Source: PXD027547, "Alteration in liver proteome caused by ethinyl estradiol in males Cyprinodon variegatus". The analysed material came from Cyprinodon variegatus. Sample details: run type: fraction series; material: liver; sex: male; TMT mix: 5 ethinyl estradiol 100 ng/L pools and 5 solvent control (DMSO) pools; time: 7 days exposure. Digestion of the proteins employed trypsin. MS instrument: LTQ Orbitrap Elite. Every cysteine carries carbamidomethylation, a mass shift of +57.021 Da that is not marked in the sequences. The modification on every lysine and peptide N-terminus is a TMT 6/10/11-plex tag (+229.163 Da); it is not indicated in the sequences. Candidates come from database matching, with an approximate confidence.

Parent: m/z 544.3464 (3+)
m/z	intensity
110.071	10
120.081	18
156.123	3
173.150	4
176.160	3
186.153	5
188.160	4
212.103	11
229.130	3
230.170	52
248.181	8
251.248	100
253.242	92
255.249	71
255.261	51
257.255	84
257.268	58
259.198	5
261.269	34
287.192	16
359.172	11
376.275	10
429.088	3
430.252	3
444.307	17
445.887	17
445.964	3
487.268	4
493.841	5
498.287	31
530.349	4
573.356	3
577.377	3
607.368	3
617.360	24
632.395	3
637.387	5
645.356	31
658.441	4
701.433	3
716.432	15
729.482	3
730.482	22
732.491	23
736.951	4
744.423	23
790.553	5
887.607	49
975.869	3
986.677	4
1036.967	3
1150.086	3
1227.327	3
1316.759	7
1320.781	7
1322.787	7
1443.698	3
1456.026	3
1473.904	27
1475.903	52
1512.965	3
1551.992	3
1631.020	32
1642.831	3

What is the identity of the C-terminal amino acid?
Lysine, written K.

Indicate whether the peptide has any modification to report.
No, none.

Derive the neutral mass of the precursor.
The calculation (m/z − 1.00728) × 3 returns 1630.017 Da.

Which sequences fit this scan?
GPNFVPGKK
Assignment confidence: 99%

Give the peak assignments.
120.08: Imm-F, 230.17: intact tag, 259.20: a1, 287.19: b1, 376.28: y1, 444.31: y4++, 493.84: y5++, 498.29: b3, 617.36: a4, 645.36: b4, 716.43: a5, 744.42: b5, 790.55: y3, 887.61: y4, 986.68: y5, 1631.02: prec

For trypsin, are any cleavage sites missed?
1 missed: after K8.

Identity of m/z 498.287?
Identity of m/z 498.287: b3 - the first 3 residues (GPN), charge 1+.

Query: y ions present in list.
y1, y3, y4 and y5.

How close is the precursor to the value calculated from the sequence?
Against the calculated m/z of 544.3464, the error is -0.1 ppm.